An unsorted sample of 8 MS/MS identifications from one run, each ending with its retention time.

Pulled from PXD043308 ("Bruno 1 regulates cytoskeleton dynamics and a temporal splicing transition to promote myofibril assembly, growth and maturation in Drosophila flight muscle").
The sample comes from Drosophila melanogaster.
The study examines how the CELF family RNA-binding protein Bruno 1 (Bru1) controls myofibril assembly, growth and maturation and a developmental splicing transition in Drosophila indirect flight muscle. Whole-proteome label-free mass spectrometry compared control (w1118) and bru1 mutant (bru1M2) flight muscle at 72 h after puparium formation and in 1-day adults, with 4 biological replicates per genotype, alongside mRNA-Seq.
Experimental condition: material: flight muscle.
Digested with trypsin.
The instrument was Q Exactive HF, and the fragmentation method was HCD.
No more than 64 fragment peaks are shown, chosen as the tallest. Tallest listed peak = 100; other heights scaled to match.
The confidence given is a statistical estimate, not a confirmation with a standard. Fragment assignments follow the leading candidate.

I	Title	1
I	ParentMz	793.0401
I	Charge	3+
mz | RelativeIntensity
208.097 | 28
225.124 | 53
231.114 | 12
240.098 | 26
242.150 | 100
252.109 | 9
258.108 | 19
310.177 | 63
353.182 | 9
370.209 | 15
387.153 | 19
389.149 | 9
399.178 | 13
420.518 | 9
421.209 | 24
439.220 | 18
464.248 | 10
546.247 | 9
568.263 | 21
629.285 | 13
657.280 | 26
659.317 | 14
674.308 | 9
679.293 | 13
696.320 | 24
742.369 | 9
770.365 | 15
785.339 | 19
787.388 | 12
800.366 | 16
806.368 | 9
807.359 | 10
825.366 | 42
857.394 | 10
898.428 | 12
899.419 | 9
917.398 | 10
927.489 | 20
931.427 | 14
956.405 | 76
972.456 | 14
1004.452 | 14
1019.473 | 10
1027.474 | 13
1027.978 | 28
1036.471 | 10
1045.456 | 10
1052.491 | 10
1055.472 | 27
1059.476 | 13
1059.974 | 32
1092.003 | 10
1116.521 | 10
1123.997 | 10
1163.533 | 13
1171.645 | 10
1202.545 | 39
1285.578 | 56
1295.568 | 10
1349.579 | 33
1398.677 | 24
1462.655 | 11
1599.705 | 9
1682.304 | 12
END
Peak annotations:
y2 +YK 310.177
y3 +E 439.220
y4 +E 568.263
y5 +Q 696.320
y6 +E 825.366
y7 +M 956.405
y8 +V 1055.472
y9 +F 1202.545
y10 +M[Oxidation] 1349.579
y11 +I 1462.655
y12 +H 1599.705
y12++ 800.366
y13++ +N 857.394
y15++ +FF 1004.452
b2 +LQ 242.150
b3 +Q 370.209
y3-H2O 421.209
y5-NH3 679.293
y6-H2O 807.359
y10-CH4SO 1285.578
y15-CH4SO++ 972.456
y16-H2O++ 1059.476
y16-NH3++ 1059.974
y17-NH3++ 1123.997
b2-NH3 225.124
b3-NH3 353.182
b7-NH3 898.428
internal-EQ-H2O 240.098
internal-NH 252.109
internal-EQ 258.108
internal-EQE 387.153
internal-MEQ 389.149
internal-FNH 399.178
internal-FFNH 546.247
Best hit: LQQFFNHIM[Oxidation]FVMEQEEYK
Estimated probability: 0.99
Also possible: -
RT: 66.7 min

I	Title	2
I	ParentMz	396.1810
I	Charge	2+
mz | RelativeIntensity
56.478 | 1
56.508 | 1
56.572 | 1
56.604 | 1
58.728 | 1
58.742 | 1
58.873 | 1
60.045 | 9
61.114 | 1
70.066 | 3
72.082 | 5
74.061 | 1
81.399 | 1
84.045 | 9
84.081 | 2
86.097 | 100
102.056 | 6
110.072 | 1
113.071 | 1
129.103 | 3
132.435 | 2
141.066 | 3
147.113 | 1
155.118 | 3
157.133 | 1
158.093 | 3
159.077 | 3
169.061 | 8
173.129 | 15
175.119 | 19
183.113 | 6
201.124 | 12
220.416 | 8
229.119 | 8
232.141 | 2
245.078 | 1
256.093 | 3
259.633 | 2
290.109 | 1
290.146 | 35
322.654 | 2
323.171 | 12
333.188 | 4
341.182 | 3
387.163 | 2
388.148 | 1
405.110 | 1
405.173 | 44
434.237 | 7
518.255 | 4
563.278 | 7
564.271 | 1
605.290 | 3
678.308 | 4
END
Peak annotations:
y1 +R 175.119
y2 +D 290.146
y3 +D 405.173
y4 +L 518.255
y4++ 259.633
y5 +S 605.290
y1-NH3 158.093
y3-H2O 387.163
y3-NH3 388.148
y6-H2O++ 322.654
b2-H2O 169.061
b3-H2O 256.093
a1 102.056
a2 159.077
internal-SL-CO 173.129
internal-SL-H2O 183.113
internal-SL 201.124
Imm-S 60.045
Imm-E-H2O 84.045
Imm-L/I 86.097
Best hit: EGSLDDR
Estimated probability: 0.99
Also possible: -
Probable co-eluting peptide: LDETTGR (2+), giving b2 229.119, y2 232.141, y3 333.188, y4 434.237, y5 563.278, y6 678.308
RT: 20.1 min

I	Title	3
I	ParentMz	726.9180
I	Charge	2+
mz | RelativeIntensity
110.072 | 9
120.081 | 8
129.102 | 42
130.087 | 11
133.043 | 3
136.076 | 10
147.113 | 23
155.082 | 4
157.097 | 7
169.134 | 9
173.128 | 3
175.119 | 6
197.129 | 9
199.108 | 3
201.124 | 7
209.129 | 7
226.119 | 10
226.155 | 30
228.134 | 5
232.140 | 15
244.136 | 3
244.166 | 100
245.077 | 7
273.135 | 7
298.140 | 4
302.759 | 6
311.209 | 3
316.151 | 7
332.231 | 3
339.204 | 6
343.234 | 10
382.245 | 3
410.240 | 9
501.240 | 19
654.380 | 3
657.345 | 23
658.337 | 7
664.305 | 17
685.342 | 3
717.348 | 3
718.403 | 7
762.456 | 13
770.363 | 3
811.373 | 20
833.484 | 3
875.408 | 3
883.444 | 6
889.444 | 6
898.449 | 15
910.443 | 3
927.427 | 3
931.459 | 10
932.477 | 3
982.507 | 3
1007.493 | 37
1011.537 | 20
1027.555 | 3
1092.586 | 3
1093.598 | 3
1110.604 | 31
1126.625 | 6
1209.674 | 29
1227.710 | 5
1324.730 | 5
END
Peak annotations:
y1 +K 147.113
y2 +P 244.166
y3 +V 343.234
y9 1027.555
y10 +V 1126.625
y12 +PT 1324.730
b2 +KP 226.155
b6 654.380
b8 +ED 898.449
b9 +L 1011.537
b10 +V 1110.604
b11 +V 1209.674
y1-H2O 129.102
y1-NH3 130.087
b2-NH3 209.129
b10-H2O 1092.586
parent-NH3++ 718.403
internal-VP-CO 169.134
internal-TV-CO 173.128
internal-VP 197.129
internal-PT 199.108
internal-TV 201.124
internal-DE 245.077
b10-H2O M+1 1093.598
Best hit: KPTVLDEDLVVPK
Estimated probability: 0.99
Also possible: -
RT: 49.5 min

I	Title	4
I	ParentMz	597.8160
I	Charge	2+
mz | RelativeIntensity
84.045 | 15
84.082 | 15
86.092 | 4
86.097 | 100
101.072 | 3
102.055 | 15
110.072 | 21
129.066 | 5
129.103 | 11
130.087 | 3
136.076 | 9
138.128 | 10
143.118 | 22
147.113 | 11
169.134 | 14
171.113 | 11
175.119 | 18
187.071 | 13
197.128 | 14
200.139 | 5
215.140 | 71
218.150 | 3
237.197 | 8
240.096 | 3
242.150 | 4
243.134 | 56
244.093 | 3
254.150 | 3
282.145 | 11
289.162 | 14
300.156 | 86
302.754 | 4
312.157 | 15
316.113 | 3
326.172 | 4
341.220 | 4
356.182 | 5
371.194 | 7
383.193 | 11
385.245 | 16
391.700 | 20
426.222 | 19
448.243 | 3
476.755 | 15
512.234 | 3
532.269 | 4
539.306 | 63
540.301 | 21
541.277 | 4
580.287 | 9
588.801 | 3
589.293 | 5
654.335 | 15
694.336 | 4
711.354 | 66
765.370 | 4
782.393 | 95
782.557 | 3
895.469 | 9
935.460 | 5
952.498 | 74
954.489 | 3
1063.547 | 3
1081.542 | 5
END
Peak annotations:
y1 +R 175.119
y2 +N 289.162
y3 +H 426.222
y4 +L 539.306
y5 +D 654.335
y6 +G 711.354
y6++ 356.182
y7 +A 782.393
y7++ 391.700
y8 +L 895.469
y8++ 448.243
y9 +G 952.498
y9++ 476.755
y10 +E 1081.542
y10++ 541.277
b2 +LE 243.134
b3 +G 300.156
y7-NH3 765.370
y10-H2O++ 532.269
b3-H2O 282.145
a2 215.140
internal-AG-CO 101.072
internal-AG 129.066
internal-GL-CO 143.118
internal-GL 171.113
internal-EG 187.071
internal-GLA 242.150
internal-AGD 244.093
internal-EGLA 371.194
Imm-E-H2O 84.045
Imm-L/I 86.097
Imm-E 102.055
Imm-H 110.072
Best hit: LEGLAGDLHNR
Estimated probability: 0.99
Also possible: -
RT: 38.9 min

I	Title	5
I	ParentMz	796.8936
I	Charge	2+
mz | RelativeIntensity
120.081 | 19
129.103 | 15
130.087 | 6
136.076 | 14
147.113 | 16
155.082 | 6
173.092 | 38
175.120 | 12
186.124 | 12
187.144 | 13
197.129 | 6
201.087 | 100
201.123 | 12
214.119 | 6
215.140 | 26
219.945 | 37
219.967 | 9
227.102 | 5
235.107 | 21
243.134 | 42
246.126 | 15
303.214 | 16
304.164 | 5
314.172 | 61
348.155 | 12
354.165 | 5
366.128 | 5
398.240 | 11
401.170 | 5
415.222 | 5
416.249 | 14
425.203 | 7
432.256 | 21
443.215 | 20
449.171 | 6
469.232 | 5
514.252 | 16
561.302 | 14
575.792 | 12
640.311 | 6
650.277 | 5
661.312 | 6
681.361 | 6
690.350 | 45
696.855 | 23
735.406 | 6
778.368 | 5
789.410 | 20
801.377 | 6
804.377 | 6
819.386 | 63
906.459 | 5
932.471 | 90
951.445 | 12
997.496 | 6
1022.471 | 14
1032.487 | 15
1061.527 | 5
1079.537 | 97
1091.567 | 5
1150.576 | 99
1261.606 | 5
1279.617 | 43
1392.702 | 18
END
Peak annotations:
y1 +K 147.113
y2 +R 303.214
y3 +E 432.256
y4 +E 561.302
y5 +E 690.350
y6 +E 819.386
y7 +L 932.471
y8 +F 1079.537
y9 +A 1150.576
y9++ 575.792
y10 +E 1279.617
y10++ 640.311
y11 +L 1392.702
y11++ 696.855
b2 +AE 201.087
b3 +L 314.172
b4 +E 443.215
b5 +A 514.252
b9 1032.487
y1-H2O 129.103
y1-NH3 130.087
y6-H2O 801.377
y8-H2O 1061.527
y10-H2O 1261.606
b4-H2O 425.203
a2 173.092
a4 415.222
internal-EL-CO 215.140
internal-EL 243.134
internal-EAF 348.155
Imm-F 120.081
Best hit: AELEAFLEEEERK
Estimated probability: 0.99
Also possible: -
RT: 55.5 min

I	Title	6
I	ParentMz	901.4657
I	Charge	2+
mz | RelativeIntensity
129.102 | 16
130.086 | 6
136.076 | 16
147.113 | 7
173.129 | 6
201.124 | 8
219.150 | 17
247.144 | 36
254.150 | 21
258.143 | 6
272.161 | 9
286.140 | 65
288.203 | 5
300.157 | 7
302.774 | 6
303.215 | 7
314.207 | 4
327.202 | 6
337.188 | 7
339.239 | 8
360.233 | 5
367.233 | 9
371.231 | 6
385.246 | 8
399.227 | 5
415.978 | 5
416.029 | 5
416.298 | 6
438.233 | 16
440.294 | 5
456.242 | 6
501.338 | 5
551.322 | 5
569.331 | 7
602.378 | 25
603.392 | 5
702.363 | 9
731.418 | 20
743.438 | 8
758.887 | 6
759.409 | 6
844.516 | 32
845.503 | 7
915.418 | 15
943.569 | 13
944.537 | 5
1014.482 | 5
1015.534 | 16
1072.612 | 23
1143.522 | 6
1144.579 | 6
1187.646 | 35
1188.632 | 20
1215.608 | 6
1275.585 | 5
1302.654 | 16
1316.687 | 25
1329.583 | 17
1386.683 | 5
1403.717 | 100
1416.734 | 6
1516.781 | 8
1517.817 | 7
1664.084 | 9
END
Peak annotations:
y1 +K 147.113
y2 +R 303.215
y3 +L 416.298
y4 +W 602.378
y5 +E 731.418
y6 +L 844.516
y7 +V 943.569
y8 +E 1072.612
y9 +D 1187.646
y10 +E 1316.687
y11 +S 1403.717
y11++ 702.363
y12 +L 1516.781
b3 +GDL 286.140
b4 +L 399.227
y1-H2O 129.102
y1-NH3 130.086
y11-NH3 1386.683
a3 258.143
a4 371.231
internal-LS-CO 173.129
internal-LS 201.124
internal-LLS 314.207
Best hit: GDLLSEDEVLEWLRK
Estimated probability: 0.90
Also possible: -
RT: 73.2 min

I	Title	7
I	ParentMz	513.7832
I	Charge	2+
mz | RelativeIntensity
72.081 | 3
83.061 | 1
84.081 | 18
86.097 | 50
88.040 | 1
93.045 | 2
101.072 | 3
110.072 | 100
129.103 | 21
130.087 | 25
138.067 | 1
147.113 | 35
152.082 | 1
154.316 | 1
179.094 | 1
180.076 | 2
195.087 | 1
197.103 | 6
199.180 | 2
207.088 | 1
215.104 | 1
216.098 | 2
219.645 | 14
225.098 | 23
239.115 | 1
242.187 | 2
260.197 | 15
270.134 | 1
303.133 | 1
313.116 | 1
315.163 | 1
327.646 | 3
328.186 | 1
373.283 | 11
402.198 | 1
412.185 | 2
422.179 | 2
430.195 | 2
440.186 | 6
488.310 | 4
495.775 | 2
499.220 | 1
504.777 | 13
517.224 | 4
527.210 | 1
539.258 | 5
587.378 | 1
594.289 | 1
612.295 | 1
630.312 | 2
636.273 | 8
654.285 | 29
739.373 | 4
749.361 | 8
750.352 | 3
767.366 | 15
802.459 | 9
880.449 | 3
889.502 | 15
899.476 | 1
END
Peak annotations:
y1 +K 147.113
y2 +L 260.197
y3 +L 373.283
y4 +D 488.310
y5 +V 587.378
y7 +SQ 802.459
y8 +S 889.502
b2 +HS 225.098
b4 +SQ 440.186
b5 +V 539.258
b5++ 270.134
b6 +D 654.285
b6++ 327.646
b7 +L 767.366
b8 +L 880.449
y1-H2O 129.103
y1-NH3 130.087
y2-H2O 242.187
b2-H2O 207.088
b4-H2O 422.179
b6-H2O 636.273
b7-H2O 749.361
b7-NH3 750.352
a2 197.103
a7 739.373
parent-H2O++ 504.777
internal-VD 215.104
internal-SQ 216.098
internal-SSQ 303.133
internal-VDL 328.186
internal-SSQV 402.198
internal-SQVD 430.195
Imm-V 72.081
Imm-K-NH3 84.081
Imm-L/I 86.097
Imm-D 88.040
Imm-Q 101.072
Imm-H 110.072
Best hit: HSSQVDLLK
Estimated probability: 0.99
Also possible: -
RT: 32.2 min

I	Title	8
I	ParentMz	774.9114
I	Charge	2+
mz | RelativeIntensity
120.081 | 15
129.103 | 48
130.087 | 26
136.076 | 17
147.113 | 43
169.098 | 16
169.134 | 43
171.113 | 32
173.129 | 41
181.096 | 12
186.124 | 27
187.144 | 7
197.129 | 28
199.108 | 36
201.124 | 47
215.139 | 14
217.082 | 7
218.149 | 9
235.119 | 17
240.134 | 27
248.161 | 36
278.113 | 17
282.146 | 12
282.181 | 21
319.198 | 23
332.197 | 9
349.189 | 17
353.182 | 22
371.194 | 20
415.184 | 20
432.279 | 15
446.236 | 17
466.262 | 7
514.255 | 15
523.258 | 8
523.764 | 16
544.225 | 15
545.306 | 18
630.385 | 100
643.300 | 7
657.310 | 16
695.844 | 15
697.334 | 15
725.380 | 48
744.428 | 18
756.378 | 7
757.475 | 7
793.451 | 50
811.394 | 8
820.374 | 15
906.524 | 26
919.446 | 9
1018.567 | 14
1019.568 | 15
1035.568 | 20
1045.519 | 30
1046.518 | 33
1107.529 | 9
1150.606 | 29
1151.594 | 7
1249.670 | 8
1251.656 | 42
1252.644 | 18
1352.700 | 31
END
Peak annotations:
y1 +K 147.113
y2 +T 248.161
y3 +A 319.198
y4 +L 432.279
y6 +PT 630.385
y7 +Y 793.451
y8 +L 906.524
y9 +E 1035.568
y10 +D 1150.606
y11 +T 1251.656
y12 +T 1352.700
y13++ +P 725.380
b2 +VP 197.129
b5 +TTD 514.255
b6 +E 643.300
b7 +L 756.378
b8 +Y 919.446
y1-H2O 129.103
y1-NH3 130.087
a2 169.134
internal-PT-CO 171.113
internal-PT-H2O 181.096
internal-TL-CO 187.144
internal-PT 199.108
internal-TL 215.139
internal-TD 217.082
internal-PTTD 415.184
internal-PTTDE 544.225
internal-PTTDEL 657.310
Imm-Y 136.076
Best hit: VPTTDELYPTLATK
Estimated probability: 0.99
Also possible: -
RT: 53.2 min